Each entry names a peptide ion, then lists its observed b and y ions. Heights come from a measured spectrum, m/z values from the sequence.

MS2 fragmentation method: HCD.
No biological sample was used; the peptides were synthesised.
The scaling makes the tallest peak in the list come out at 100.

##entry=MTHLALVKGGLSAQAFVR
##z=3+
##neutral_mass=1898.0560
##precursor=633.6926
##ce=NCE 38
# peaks
	175.12[33%] (y1)
	233.10[4%] (b2)
	274.19[6%] (y2)
	370.15[43%] (b3)
	421.26[10%] (y3)
	483.24[14%] (b4)
	492.29[23%] (y4)
	554.28[26%] (b5)
	567.32[19%] (y11++)
	616.86[3%] (y12++)
	620.35[22%] (y5)
	667.36[12%] (b6)
	691.39[28%] (y6)
	708.92[5%] (y14++)
	765.46[2%] (y15++)
	766.43[7%] (b7)
	778.42[62%] (y7)
	891.50[9%] (y8)
	948.53[23%] (y9)
	1005.55[100%] (y10)
	1133.64[32%] (y11)
	1232.71[8%] (y12)
	1416.83[4%] (y14)

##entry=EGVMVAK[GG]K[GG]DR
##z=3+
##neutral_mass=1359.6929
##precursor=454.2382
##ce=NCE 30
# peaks
	175.12[16%] (y1)
	187.07[9%] (b2)
	266.65[2%] (y3++)
	286.14[4%] (b3)
	290.15[21%] (y2)
	387.71[35%] (y4++)
	417.18[2%] (b4)
	423.23[100%] (y5++)
	472.77[56%] (y6++)
	532.28[62%] (y3)
	538.29[36%] (y7++)
	587.82[4%] (y8++)
	616.33[2%] (y9++)
	774.42[27%] (y4)
	845.46[53%] (y5)
	944.53[10%] (y6)
	1075.57[2%] (y7)

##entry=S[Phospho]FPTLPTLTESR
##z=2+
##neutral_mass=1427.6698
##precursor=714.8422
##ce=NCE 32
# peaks
	175.12[1%] (y1)
	262.15[4%] (y2)
	402.22[5%] (y7++)
	458.76[4%] (y8++)
	492.24[3%] (y4)
	557.81[23%] (y10++)
	605.33[1%] (y5)
	631.34[1%] (y11++)
	706.37[3%] (y6)
	803.43[100%] (y7)
	916.51[13%] (y8)
	1017.56[21%] (y9)
	1114.61[13%] (y10)

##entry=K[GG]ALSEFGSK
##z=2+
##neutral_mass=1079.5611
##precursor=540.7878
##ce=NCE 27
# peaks
	147.11[7%] (y1)
	234.14[7%] (y2)
	291.17[13%] (y3)
	314.18[29%] (b2)
	427.27[27%] (b3)
	438.23[20%] (y4)
	514.30[3%] (b4)
	567.28[8%] (y5)
	643.34[7%] (b5)
	654.31[50%] (y6)
	767.39[100%] (y7)
	790.41[6%] (b6)
	838.43[40%] (y8)
	847.43[4%] (b7)
	934.46[4%] (b8)

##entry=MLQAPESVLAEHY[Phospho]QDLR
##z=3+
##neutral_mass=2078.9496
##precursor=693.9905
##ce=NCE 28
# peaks
	175.12[6%] (y1)
	245.13[17%] (b2)
	288.20[41%] (y2)
	373.19[24%] (b3)
	444.23[10%] (b4)
	556.23[2%] (y8++)
	612.77[3%] (y9++)
	662.31[6%] (y10++)
	705.82[9%] (y11++)
	770.35[8%] (y12++)
	774.32[3%] (y5)
	818.87[100%] (y13++)
	854.39[54%] (y14++)
	911.38[7%] (y6)
	918.42[3%] (y15++)
	974.96[5%] (y16++)
	1040.42[2%] (y7)
	1111.46[12%] (y8)
	1224.54[7%] (y9)

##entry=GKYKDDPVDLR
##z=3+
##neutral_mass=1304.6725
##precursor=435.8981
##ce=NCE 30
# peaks
	175.12[11%] (y1)
	186.12[18%] (b2)
	288.20[100%] (y2)
	296.66[4%] (b5++)
	300.18[30%] (y5++)
	349.19[6%] (b3)
	354.17[48%] (b6++)
	357.69[2%] (y6++)
	402.70[14%] (b7++)
	403.23[59%] (y3)
	452.23[3%] (b8++)
	477.28[2%] (b4)
	479.25[9%] (y8++)
	502.30[20%] (y4)
	509.75[3%] (b9++)
	560.79[15%] (y9++)
	592.31[5%] (b5)
	599.35[69%] (y5)
	707.34[16%] (b6)
	714.38[4%] (y6)
	804.39[4%] (b7)
	829.41[15%] (y7)

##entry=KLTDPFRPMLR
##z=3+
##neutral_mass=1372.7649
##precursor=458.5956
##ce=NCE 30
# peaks
	175.12[7%] (y1)
	242.19[2%] (b2)
	288.20[2%] (y2)
	458.26[20%] (b4)
	458.76[100%] (y7++)
	516.30[5%] (y4)
	566.80[35%] (y9++)
	623.34[43%] (y10++)

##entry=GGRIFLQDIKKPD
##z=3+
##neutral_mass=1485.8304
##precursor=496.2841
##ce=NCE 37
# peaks
	115.05[2%] (b2)
	134.04[6%] (y1)
	180.10[2%] (y3++)
	231.10[65%] (y2)
	266.16[10%] (b5++)
	271.15[23%] (b3)
	300.69[26%] (y5++)
	322.70[7%] (b6++)
	358.20[3%] (y6++)
	359.19[39%] (y3)
	384.24[25%] (b4)
	386.73[1%] (b7++)
	422.23[2%] (y7++)
	444.24[1%] (b8++)
	478.77[1%] (y8++)
	487.29[28%] (y4)
	531.30[100%] (b5)
	600.37[7%] (y5)
	644.39[49%] (b6)
	715.40[7%] (y6)
	772.45[7%] (b7)
	843.46[2%] (y7)
	887.47[42%] (b8)
	1000.56[3%] (b9)
	1128.65[2%] (b10)

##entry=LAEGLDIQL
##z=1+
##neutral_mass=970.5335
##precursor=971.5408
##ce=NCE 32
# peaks
	185.13[30%] (b2)
	260.16[22%] (y2)
	314.17[21%] (b3)
	371.19[38%] (b4)
	373.24[6%] (y3)
	484.28[16%] (b5)
	599.30[100%] (b6)
	712.39[17%] (b7)
	840.45[6%] (b8)

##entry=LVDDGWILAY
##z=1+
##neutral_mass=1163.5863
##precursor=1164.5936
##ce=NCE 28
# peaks
	213.16[3%] (b2)
	253.12[5%] (y2)
	328.19[4%] (b3)
	366.20[3%] (y3)
	443.21[11%] (b4)
	479.29[4%] (y4)
	500.24[10%] (b5)
	665.37[2%] (y5)
	686.31[100%] (b6)
	799.40[82%] (b7)
	912.48[32%] (b8)
	983.52[23%] (b9)